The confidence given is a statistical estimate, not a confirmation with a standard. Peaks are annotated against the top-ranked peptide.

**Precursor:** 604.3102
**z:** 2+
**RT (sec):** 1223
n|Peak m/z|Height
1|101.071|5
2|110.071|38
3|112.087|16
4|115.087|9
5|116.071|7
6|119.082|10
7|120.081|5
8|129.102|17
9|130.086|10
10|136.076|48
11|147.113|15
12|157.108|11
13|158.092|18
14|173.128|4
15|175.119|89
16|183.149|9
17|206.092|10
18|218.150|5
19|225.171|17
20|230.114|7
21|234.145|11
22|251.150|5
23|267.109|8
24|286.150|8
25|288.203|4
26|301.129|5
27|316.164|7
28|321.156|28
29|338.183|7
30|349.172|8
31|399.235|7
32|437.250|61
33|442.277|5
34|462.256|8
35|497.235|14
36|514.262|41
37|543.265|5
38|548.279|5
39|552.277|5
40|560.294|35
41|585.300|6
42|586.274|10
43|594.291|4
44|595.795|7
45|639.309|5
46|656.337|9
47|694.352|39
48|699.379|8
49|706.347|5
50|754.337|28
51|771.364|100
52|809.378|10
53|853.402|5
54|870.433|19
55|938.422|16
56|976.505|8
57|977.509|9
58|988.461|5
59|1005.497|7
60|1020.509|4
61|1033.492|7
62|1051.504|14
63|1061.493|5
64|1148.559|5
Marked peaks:
mz,ion
175.119,y(1)
338.183,y(2)
437.250,y(3)
552.277,y(4)
694.352,y(6)
809.378,y(7)
938.422,y(8)
1051.504,y(9)
399.235,b(3)
514.262,b(4)
585.300,b(5)
656.337,b(6)
771.364,b(7)
870.433,b(8)
1033.492,b(9)
157.108,y(1)-H2O
158.092,y(1)-NH3
321.156,y(2)-NH3
497.235,b(4)-NH3
639.309,b(6)-NH3
754.337,b(7)-NH3
853.402,b(8)-NH3
1005.497,a(9)
595.795,precursor-NH3++
112.087,imm R-NH3
136.076,imm Y
Proposed peptide: RLEDAADVYR - firm
Modified residues: none
Mass error: +5.4 ppm
Intensity explained: 64%
Cleavages seen: 9 of 9
Source protein: N-alpha-acetyltransferase 15, NatA auxiliary subunit (NAA15, Q9BXJ9)
Location: 239-248
Protein's organism: Homo sapiens
Precursor neutral mass: 1206.606 Da

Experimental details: The sample derives from Homo sapiens. Sample conditions: clinical group: histologically normal; time: adult; material: CD4+ T cells; extract: basic reversed-phase peptide fractionation; method: basic reversed-phase fractionation, LTQ Orbitrap Velos; fraction: 24. Fragmentation technique: HCD.